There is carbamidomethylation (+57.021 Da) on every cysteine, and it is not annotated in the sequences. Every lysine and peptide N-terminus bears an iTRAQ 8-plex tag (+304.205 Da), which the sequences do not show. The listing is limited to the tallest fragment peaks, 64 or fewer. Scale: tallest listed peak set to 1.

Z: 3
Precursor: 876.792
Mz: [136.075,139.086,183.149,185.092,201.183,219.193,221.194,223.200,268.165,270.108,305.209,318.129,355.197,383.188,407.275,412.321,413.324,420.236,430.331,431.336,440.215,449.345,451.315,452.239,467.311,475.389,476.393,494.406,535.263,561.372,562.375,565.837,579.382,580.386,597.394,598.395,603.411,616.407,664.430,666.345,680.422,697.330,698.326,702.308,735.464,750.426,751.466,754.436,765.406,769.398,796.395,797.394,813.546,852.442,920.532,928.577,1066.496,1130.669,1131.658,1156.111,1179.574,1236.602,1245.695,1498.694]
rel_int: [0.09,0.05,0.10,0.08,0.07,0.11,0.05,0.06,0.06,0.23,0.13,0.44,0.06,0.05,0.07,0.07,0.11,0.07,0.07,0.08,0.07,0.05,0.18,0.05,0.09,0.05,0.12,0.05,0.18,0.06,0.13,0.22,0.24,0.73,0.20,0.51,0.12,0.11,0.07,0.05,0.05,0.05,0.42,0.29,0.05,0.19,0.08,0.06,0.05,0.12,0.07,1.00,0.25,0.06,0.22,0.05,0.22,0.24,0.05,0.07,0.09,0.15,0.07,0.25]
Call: DDYVPGDLGFDPLGLKPSD
Probability: 70%
Alternatives: DDYVPGDIGFDPLGLKPSD (confidence 30%)
Leucine and isoleucine cannot be told apart here.
Peak labels for the leading candidate:
318.13	y3 +PSD
750.43	y4 +K
920.53	y6 +GL
1130.67	y8 +PL
565.84	y8²⁺
1245.70	y9 +D
420.24	b1 +D
535.26	b2 +D
698.33	b3 +Y
797.39	b4 +V
1066.50	b7 +PGD
1179.57	b8 +L
1236.60	b9 +G
1498.69	b11 +FD
1156.11	b16²⁺
769.40	a4
185.09	PS internal
268.17	PLG internal
270.11	PGD internal
383.19	PGDL internal
440.22	PGDLG internal
603.41	GLK internal
813.55	PLGLK internal
136.08	imm(Y)
305.21	intact tag

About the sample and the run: The sample analysed here came from Phaeodactylum tricornutum. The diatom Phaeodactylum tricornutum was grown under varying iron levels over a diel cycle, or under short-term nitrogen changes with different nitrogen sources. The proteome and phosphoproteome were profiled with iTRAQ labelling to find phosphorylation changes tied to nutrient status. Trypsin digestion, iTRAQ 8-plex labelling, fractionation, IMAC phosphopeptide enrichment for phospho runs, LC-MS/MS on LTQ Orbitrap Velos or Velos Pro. Experimental condition: material: cells. The digesting enzyme was trypsin. Recorded on LTQ Orbitrap Velos.